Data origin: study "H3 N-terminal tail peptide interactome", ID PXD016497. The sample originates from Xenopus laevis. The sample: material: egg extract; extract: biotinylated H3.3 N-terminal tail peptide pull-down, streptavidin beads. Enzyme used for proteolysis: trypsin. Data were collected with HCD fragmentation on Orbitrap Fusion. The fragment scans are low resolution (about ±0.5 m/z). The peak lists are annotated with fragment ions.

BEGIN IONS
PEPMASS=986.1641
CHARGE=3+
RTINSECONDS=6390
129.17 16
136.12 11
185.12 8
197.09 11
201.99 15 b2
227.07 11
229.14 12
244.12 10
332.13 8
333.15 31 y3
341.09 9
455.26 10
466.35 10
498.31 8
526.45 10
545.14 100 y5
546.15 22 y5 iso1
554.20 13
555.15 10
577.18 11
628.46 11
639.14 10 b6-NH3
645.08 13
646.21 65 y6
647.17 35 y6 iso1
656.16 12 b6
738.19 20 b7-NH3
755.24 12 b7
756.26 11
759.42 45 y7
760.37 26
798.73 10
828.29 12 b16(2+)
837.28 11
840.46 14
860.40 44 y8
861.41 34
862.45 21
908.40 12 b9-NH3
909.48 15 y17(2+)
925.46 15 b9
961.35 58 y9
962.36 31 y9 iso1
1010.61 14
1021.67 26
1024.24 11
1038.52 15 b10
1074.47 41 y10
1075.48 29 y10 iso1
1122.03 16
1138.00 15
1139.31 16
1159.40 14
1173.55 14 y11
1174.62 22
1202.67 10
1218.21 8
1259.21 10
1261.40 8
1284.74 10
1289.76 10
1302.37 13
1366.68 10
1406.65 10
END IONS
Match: SNPENNVGLITLANNCEVLTTLTPDTGR [99%]
Theoretical neutral mass: 2955.4608 Da; Matched intensity: 55%; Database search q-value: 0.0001; Measured neutral mass: 2955.470 Da; Residues whose order the peaks leave open: S1-N2, P3-N6, G8-L9, L12-C16, P24-D25, T26-R28